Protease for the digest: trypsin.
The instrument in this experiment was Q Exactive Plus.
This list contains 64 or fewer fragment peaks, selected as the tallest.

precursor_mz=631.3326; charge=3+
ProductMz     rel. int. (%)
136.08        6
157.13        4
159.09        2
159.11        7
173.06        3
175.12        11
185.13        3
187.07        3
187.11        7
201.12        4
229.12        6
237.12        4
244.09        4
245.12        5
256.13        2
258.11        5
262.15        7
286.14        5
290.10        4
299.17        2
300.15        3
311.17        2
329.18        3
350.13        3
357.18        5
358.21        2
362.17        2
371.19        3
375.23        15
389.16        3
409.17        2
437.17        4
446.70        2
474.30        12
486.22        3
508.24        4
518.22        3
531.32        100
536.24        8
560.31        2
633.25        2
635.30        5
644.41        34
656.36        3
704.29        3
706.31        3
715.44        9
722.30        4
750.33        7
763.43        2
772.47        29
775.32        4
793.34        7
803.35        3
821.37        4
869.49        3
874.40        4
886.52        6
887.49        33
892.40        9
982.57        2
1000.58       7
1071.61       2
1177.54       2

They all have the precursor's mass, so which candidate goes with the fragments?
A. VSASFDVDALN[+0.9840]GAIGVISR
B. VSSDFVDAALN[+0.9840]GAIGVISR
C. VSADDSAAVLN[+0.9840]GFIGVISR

Option B.

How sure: 0.99
What each peak is: 157.13 = AL-CO internal, 159.11 = a2, 173.06 = N[+0.9840]G internal, 175.12 = y1, 185.13 = AL internal, 187.07 = DA internal, 187.11 = b2, 201.12 = IS internal, 229.12 = LN[+0.9840] internal, 244.09 = N[+0.9840]GA internal, 245.12 = y2-NH3, 256.13 = b3-H2O, 258.11 = DAA internal, 262.15 = y2, 286.14 = VDA internal, 290.10 = SSD internal, 299.17 = GAIG internal, 300.15 = ALN[+0.9840] internal, 350.13 = SDF internal, 357.18 = VDAA internal, 358.21 = y3-NH3, 362.17 = DFV internal, 371.19 = DAAL internal, 375.23 = y3, 389.16 = b4, 437.17 = SSDF internal, 474.30 = y4, 508.24 = a5, 518.22 = b5-H2O, 531.32 = y5, 536.24 = b5, 644.41 = y6, 715.44 = y7, 750.33 = b7, 772.47 = y8, 803.35 = b8-H2O, 821.37 = b8, 869.49 = y9-H2O, 874.40 = b9-H2O, 887.49 = y9, 892.40 = b9, 982.57 = y10-H2O, 1000.58 = y10, 1071.61 = y11, 1177.54 = b12